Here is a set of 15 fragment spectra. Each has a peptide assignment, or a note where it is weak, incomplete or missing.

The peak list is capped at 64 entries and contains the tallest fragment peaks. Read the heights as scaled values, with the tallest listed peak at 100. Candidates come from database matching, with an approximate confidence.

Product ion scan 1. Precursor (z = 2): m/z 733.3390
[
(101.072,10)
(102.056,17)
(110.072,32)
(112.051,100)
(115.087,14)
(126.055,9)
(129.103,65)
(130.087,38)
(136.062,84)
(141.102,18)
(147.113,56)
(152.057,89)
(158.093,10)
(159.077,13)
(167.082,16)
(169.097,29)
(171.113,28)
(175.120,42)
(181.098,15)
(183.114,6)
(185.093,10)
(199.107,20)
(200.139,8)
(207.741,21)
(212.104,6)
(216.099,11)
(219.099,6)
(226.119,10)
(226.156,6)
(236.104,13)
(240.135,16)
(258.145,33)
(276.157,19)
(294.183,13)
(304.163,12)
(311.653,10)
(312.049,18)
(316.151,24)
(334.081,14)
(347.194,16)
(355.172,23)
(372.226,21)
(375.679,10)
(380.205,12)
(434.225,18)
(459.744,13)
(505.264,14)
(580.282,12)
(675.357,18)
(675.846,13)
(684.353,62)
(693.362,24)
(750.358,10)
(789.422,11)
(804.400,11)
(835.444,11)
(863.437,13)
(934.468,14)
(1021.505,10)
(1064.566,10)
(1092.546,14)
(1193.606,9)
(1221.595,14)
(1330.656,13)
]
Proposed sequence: [Gln->pyro-Glu]-QSRPQS[Phospho]TIASAEK
P(correct): 80%
Alternative assignments: [Gln->pyro-Glu]-QSRPQST[Phospho]IASAEK, probability 20%
Fragment ions under the best match:
147.113,y1
276.157,y2
347.194,y3
434.225,y4
505.264,y5
355.172,b3
580.282,b5
129.103,y1-H2O
130.087,y1-NH3
258.145,y2-H2O
750.358,b7-H3PO4
375.679,b7-H3PO4^2
863.437,b8-H3PO4
934.468,b9-H3PO4
1021.505,b10-H3PO4
1092.546,b11-H3PO4
1221.595,b12-H3PO4
684.353,parent-H3PO4^2
101.072,immonium Q
102.056,immonium E

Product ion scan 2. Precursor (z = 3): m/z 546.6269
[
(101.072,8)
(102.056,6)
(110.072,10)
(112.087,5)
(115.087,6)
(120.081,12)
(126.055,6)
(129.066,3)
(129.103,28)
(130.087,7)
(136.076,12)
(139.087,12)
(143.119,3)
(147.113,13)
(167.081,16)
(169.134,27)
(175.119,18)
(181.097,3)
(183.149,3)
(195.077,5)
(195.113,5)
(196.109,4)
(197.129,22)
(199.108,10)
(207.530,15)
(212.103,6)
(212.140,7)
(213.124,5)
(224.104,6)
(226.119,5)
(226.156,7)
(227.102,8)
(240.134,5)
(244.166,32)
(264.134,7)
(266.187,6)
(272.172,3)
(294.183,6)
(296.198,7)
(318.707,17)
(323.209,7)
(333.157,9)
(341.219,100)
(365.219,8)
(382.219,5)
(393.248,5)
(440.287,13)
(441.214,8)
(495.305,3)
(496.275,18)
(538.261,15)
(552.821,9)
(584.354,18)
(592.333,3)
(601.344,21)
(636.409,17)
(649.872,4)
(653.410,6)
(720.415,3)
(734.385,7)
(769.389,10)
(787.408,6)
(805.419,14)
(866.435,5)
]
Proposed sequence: AGTQT[Phospho]PPVAVPVVPPK
P(correct): 90%
Alternative assignments: AGT[Phospho]QTPPVAVPVVPPK, probability 5%
Modifications: phosphorylation on T5
Fragment ions under the best match:
147.113,y1
244.166,y2
341.219,y3
440.287,y4
636.409,y6
318.707,y6^2
129.066,b2
129.103,y1-H2O
130.087,y1-NH3
226.156,y2-H2O
323.209,y3-H2O
212.103,b3-H2O
441.214,b5-H3PO4
538.261,b6-H3PO4
734.385,b8-H3PO4
805.419,b9-H3PO4
101.072,a2
294.183,PPV internal
296.198,VPV internal
365.219,PPVA internal
393.248,PVVP internal

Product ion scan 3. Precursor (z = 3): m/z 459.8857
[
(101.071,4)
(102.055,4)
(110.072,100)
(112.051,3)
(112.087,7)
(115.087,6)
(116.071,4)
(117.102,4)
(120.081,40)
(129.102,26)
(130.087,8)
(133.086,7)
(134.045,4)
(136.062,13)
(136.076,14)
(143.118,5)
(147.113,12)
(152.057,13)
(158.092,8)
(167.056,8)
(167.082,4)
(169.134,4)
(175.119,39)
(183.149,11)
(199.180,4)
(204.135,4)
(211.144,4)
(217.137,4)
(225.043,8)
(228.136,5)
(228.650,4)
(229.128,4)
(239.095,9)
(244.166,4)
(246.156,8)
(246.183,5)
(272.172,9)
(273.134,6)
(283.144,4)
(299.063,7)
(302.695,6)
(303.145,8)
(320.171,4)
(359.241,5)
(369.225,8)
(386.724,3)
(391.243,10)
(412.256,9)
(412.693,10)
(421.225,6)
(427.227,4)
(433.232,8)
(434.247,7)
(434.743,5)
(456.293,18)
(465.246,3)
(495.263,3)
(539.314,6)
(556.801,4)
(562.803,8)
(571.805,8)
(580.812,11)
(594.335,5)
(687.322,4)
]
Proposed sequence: HYRPNSS[Phospho]PIAR
P(correct): 65%
Alternative assignments: HYRPNS[Phospho]SPIAR, probability 30%; HY[Phospho]RPNSSPIAR, probability 5%
Fragment ions under the best match:
175.119,y1
246.156,y2
359.241,y3
456.293,y4
228.650,y4^2
158.092,y1-NH3
229.128,y2-NH3
303.145,y5-H2O^2
571.805,y10-H3PO4^2
273.134,a2
427.227,parent-H3PO4^3
110.072,immonium H
112.087,immonium R-NH3
136.076,immonium Y

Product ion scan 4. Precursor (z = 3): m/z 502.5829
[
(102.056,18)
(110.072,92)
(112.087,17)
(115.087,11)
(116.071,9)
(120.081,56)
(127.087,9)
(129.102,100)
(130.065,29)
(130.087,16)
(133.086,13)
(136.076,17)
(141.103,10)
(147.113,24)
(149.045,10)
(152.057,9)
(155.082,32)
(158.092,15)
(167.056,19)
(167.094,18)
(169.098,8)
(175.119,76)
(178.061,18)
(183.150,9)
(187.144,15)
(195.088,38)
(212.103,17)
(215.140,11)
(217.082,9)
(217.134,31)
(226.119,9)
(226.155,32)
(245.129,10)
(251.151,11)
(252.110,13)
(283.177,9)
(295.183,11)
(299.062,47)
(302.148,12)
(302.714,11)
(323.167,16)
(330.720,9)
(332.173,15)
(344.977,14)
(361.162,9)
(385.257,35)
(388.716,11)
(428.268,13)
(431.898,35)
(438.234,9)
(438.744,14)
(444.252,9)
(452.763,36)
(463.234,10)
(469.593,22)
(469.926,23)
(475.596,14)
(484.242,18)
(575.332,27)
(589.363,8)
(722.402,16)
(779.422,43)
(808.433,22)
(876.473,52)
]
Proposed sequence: KGSVMSVGS[Phospho]AHPLR
P(correct): 25%
Alternative assignments: KGS[Phospho]VMSVGSAHPLR, probability 20%; KGSVMS[Phospho]VGSAHPLR, probability 20%
Fragment ions under the best match:
175.119,y1
385.257,y3
158.092,y1-NH3
169.098,b2-NH3
469.926,parent-H3PO4^3
110.072,immonium H
112.087,immonium R-NH3

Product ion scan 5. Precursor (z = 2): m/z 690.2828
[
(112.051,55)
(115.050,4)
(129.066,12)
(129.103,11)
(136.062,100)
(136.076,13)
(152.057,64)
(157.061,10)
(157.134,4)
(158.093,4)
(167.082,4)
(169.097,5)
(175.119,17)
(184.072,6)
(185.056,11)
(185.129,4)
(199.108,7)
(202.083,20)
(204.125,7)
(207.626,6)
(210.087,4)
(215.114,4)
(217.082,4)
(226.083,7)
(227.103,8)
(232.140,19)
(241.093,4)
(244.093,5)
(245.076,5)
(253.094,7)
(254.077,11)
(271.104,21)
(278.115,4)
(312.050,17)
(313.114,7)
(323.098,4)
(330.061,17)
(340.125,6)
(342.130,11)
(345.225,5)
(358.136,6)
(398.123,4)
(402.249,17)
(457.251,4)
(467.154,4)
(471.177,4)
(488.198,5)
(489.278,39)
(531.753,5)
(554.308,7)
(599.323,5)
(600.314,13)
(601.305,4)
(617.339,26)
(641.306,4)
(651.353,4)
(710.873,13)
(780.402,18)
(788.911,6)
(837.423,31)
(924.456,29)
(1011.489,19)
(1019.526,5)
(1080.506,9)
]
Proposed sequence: SNS[Phospho]SSGYQSGLGR
P(correct): 98%
Alternative assignments: none
Modifications: phosphorylation on S3
Fragment ions:
175.119,y1
232.140,y2
345.225,y3
402.249,y4
489.278,y5
617.339,y6
780.402,y7
837.423,y8
924.456,y9
1011.489,y10
202.083,b2
158.093,y1-NH3
215.114,y2-NH3
599.323,y6-H2O
600.314,y6-NH3
1080.506,y11-H3PO4
184.072,b2-H2O
185.056,b2-NH3
271.104,b3-H3PO4
358.136,b4-H3PO4
136.076,immonium Y

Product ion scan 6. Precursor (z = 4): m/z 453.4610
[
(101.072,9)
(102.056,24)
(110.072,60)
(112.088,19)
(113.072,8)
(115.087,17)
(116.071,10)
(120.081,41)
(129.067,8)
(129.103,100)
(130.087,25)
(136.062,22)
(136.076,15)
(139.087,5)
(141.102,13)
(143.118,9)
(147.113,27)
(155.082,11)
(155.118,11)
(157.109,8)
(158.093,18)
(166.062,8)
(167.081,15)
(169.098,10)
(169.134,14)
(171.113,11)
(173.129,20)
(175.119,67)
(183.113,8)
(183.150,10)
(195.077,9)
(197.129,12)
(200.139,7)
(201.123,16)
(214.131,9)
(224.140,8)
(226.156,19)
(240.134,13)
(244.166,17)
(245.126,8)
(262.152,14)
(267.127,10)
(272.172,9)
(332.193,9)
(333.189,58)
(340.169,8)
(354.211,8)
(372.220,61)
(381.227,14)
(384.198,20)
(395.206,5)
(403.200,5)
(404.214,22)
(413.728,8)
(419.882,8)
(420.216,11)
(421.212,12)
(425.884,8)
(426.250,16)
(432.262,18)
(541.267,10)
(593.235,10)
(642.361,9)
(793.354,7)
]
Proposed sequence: KPVAKEES[Phospho]DDEAVASR
P(correct): 90%
Alternative assignments: none
Modifications: phosphorylation on S8
Fragment ions:
175.119,y1
262.152,y2
333.189,y3
432.262,y4
793.354,y14^2
226.156,b2
157.109,y1-H2O
158.093,y1-NH3
245.126,y2-NH3
541.267,b10-H3PO4^2
102.056,immonium E
112.088,immonium R-NH3

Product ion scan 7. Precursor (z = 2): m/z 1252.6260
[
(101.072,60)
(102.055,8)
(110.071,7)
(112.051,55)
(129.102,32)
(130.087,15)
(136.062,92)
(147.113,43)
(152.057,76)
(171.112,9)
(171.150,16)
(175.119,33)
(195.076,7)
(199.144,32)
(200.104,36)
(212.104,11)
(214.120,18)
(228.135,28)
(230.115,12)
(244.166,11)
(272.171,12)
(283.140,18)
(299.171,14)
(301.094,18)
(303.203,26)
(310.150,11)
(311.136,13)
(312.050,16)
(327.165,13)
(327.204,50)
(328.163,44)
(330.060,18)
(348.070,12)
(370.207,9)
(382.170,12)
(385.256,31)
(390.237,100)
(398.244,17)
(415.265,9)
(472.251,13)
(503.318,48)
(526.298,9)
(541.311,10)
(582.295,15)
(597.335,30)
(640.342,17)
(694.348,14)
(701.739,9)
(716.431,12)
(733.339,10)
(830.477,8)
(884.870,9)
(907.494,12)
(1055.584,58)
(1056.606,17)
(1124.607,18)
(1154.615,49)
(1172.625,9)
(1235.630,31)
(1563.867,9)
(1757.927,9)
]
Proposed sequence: VVQAQATQQTVQS[Phospho]PQNNVISGVK
P(correct): 99%
Alternative assignments: none
Modifications: phosphorylation on S13
Fragment ions:
147.113,y1
303.203,y3
390.237,y4
503.318,y5
716.431,y7
830.477,y8
1055.584,y10
199.144,b2
327.204,b3
398.244,b4
526.298,b5
597.335,b6
1154.615,b11
129.102,y1-H2O
130.087,y1-NH3
1124.607,y11-H3PO4
171.150,a2
299.171,VQA internal
328.163,QAQ internal
101.072,immonium Q

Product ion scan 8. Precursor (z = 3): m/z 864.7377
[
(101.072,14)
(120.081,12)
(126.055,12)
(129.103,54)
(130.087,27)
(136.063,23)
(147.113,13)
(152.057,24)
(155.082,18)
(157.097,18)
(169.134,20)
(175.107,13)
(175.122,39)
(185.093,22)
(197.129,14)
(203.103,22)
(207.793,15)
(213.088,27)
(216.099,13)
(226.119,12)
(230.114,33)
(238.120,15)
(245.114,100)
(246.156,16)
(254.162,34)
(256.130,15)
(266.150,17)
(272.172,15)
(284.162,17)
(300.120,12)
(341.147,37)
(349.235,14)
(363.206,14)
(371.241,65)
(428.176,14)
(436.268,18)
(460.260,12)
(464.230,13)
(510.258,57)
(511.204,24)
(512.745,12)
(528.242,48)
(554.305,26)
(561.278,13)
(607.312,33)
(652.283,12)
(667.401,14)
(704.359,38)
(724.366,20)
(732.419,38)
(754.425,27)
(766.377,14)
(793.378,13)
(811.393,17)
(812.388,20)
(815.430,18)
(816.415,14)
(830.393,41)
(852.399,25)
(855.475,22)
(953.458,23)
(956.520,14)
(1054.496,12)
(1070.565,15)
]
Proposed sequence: TTPGTTGNPVSPDQANTTSLNS[Phospho]PVR
P(correct): 90%
Alternative assignments: none
Modifications: phosphorylation on S22
Fragment ions:
175.122,y1
371.241,y3
652.283,y5
852.399,y7
1054.496,y9
203.103,b2
554.305,y5-H3PO4
754.425,y7-H3PO4
855.475,y8-H3PO4
956.520,y9-H3PO4
1070.565,y10-H3PO4
185.093,b2-H2O
175.107,a2
238.120,TPG-H2O internal
256.130,TPG internal
266.150,PVS-H2O internal
284.162,PVS internal
300.120,SPD internal
341.147,PDQ internal
428.176,SPDQ internal
528.242,PGTTGN internal
101.072,immonium Q

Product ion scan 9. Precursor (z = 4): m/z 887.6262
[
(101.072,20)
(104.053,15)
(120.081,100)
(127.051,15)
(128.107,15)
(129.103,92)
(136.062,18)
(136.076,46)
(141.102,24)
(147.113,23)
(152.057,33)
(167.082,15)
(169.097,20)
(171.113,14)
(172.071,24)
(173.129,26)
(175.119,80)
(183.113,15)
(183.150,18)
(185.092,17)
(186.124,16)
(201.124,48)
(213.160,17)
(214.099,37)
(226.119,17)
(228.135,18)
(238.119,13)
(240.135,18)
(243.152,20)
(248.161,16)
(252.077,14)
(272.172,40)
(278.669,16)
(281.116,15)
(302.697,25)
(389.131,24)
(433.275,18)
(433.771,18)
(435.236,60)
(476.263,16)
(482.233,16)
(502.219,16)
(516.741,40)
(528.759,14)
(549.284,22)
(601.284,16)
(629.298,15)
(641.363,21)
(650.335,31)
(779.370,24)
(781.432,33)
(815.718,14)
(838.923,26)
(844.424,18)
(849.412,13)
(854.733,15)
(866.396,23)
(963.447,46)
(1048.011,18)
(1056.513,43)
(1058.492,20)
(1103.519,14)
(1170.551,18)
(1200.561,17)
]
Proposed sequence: GNSGDFGMSALNLGNNQSEQGNGPAS[Phospho]PSETNPYR
P(correct): 90%
Alternative assignments: none
Modifications: phosphorylation on S26
Fragment ions:
175.119,y1
435.236,y3
549.284,y4
650.335,y5
779.370,y6
866.396,y7
963.447,y8
482.233,y8^2
172.071,b2
516.741,y9-H3PO4^2
1103.519,y10-H3PO4
1200.561,y11-H3PO4
629.298,y12-H3PO4^2
226.119,GPA internal
101.072,immonium Q
104.053,immonium M
120.081,immonium F
136.076,immonium Y

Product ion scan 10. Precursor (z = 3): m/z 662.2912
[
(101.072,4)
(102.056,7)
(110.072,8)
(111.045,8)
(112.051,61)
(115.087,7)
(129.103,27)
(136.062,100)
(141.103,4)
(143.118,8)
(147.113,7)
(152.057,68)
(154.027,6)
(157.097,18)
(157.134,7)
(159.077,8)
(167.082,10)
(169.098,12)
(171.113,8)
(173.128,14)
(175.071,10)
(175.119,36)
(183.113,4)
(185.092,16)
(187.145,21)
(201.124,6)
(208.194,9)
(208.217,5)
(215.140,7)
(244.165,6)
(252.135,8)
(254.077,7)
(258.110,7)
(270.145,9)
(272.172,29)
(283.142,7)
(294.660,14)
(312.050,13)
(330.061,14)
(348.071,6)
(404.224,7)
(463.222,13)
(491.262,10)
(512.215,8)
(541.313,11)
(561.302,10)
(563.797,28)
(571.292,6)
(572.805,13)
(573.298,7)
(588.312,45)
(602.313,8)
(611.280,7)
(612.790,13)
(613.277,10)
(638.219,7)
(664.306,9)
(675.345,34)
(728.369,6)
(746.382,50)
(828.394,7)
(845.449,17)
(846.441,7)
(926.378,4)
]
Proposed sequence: SST[Phospho]PANAADSSAVASPSASAR
P(correct): 80%
Alternative assignments: SS[Phospho]TPANAADSSAVASPSASAR, probability 5%; S[Phospho]STPANAADSSAVASPSASAR, probability 5%
Fragment ions under the best match:
175.119,y1
404.224,y4
491.262,y5
588.312,y6
294.660,y6^2
675.345,y7
746.382,y8
845.449,y9
175.071,b2
638.219,b6
571.292,y6-NH3
728.369,y8-H2O
258.110,b3-H3PO4
611.280,b7-H3PO4
283.142,PAN internal

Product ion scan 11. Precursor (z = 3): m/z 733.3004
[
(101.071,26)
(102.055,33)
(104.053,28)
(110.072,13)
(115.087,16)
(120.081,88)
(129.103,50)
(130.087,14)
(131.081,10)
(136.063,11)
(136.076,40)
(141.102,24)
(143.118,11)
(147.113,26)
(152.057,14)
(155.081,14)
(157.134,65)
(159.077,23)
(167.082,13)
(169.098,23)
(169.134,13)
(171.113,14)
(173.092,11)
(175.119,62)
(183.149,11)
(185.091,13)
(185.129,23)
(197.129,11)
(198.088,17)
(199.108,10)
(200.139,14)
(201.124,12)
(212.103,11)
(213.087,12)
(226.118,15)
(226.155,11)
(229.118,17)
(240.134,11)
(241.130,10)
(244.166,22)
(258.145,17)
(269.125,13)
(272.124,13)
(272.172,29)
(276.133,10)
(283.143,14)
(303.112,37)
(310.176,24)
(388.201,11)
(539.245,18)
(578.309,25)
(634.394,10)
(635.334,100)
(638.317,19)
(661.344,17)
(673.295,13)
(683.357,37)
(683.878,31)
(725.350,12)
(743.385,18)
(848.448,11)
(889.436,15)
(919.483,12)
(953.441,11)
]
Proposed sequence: MGNIDGSFQQS[Phospho]PMM[Oxidation]GFQAR
P(correct): 85%
Alternative assignments: none
Modifications: phosphorylation on S11 and oxidation on M14
Fragment ions:
175.119,y1
578.309,y5
725.350,y6
953.441,y8
303.112,b3
661.344,y6-CH4SO
889.436,y8-CH4SO
101.071,immonium Q
104.053,immonium M
120.081,immonium F

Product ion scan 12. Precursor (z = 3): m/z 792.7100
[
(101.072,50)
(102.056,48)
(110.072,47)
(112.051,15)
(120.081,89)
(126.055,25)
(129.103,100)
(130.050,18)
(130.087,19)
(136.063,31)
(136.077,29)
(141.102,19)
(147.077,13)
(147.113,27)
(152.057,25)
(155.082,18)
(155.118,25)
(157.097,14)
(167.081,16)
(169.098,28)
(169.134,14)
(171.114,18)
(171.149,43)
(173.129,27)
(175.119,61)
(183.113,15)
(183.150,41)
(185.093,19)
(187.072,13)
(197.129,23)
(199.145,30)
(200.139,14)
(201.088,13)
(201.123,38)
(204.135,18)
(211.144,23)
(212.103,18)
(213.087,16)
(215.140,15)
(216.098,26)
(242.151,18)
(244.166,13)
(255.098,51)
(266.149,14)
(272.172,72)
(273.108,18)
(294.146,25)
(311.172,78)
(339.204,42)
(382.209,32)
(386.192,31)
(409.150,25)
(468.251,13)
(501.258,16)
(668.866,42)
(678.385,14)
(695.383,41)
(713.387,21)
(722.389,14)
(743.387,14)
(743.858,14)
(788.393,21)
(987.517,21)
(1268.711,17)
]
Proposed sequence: [Acetyl]-TEIVMDQT[Phospho]PPILQGPSDKER
P(correct): 90%
Alternative assignments: none
Modifications: acetylation on the N-terminus and phosphorylation on T8
Fragment ions:
175.119,y1
788.393,y7
668.866,y12^2
273.108,b2
386.192,b3
255.098,b2-H2O
101.072,immonium Q
102.056,immonium E

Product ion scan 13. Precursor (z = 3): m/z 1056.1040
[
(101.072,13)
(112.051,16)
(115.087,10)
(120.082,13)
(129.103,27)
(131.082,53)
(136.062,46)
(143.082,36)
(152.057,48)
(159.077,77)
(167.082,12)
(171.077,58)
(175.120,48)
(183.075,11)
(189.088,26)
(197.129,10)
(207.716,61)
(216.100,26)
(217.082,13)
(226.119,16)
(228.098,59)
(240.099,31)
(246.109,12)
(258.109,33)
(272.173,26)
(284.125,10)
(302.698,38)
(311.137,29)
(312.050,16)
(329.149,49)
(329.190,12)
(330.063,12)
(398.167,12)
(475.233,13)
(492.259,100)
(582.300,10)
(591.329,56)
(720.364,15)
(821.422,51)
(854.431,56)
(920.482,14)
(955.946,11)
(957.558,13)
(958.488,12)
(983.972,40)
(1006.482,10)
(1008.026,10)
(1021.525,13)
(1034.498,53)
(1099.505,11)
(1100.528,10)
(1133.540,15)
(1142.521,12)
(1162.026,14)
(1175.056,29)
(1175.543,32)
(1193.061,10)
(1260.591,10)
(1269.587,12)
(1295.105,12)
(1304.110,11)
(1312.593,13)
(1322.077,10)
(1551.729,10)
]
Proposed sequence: SASTSS[Phospho]T[Phospho]TSETGSDRPMGSASTVTEVPYGR
P(correct): 20%
Alternative assignments: SASTS[Phospho]S[Phospho]TTSETGSDRPMGSASTVTEVPYGR, probability 10%; SASTS[Phospho]ST[Phospho]TSETGSDRPMGSASTVTEVPYGR, probability 10%; SASTSS[Phospho]TTS[Phospho]ETGSDRPMGSASTVTEVPYGR, probability 5%
Fragment ions under the best match:
175.120,y1
492.259,y4
591.329,y5
720.364,y6
821.422,y7
920.482,y8
1021.525,y9
1551.729,y15
854.431,y16^2
983.972,y19^2
1034.498,y20^2
1142.521,y22^2
1193.061,y23^2
159.077,b2
246.109,b3
475.233,y4-NH3
1133.540,y22-H2O^2
228.098,b3-H2O
329.149,b4-H2O
131.082,a2
171.077,ST-H2O internal
189.088,ST internal
197.129,VP internal
216.100,GSA internal
217.082,SE internal

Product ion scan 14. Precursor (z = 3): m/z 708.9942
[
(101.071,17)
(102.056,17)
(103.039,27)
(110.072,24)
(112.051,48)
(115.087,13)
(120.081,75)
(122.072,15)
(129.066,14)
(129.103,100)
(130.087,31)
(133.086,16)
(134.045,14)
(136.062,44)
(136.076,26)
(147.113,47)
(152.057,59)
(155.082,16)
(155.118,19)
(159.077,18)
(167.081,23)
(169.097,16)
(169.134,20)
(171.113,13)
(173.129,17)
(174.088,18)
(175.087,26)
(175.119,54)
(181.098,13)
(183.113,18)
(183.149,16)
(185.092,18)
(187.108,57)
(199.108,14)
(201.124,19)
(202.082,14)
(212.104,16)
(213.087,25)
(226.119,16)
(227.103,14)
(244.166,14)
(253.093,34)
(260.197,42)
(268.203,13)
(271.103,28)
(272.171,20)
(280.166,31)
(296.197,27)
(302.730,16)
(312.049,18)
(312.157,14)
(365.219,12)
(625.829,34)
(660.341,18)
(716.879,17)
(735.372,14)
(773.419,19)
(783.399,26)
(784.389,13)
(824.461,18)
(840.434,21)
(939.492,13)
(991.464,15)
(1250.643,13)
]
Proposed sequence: NSS[Phospho]LLS[Phospho]LPDVVGDRHDLK
P(correct): 90%
Alternative assignments: NS[Phospho]SLLS[Phospho]LPDVVGDRHDLK, probability 10%
Modifications: phosphorylation on S3 and phosphorylation on S6
Fragment ions under the best match:
147.113,y1
260.197,y2
783.399,y6
840.434,y7
939.492,y8
1250.643,y11
625.829,y11^2
202.082,b2
129.103,y1-H2O
130.087,y1-NH3
716.879,y13-H3PO4^2
773.419,y14-H3PO4^2
271.103,b3-H3PO4
174.088,a2
312.157,PDV internal
110.072,immonium H

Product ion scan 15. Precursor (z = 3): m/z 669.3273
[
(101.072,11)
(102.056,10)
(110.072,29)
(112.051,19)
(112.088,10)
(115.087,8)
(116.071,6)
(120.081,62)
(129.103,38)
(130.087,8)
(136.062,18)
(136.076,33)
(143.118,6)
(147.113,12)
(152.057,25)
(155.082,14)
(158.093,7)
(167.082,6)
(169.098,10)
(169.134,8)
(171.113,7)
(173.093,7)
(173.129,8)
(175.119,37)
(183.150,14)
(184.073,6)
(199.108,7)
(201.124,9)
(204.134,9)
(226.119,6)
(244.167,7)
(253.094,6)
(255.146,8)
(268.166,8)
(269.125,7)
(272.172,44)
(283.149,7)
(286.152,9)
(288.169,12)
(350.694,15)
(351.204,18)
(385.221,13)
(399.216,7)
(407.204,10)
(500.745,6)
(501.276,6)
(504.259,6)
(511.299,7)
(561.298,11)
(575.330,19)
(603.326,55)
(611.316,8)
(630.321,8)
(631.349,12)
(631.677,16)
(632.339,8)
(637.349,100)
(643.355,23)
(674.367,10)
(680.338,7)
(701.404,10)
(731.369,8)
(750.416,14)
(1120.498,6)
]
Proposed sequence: ERVPES[Phospho]PNGPLSVNVFGK
P(correct): 90%
Alternative assignments: none
Modifications: phosphorylation on S6
Fragment ions:
147.113,y1
204.134,y2
351.204,y3
750.416,y7
286.152,b2
385.221,b3
611.316,b5
129.103,y1-H2O
130.087,y1-NH3
269.125,b2-NH3
680.338,b6-H3PO4
102.056,a1
112.088,immonium R-NH3
120.081,immonium F

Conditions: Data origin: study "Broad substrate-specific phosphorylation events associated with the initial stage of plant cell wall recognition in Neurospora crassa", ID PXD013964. organism=Neurospora crassa. The proteins had been digested by trypsin. Instrument for these spectra: Q Exactive.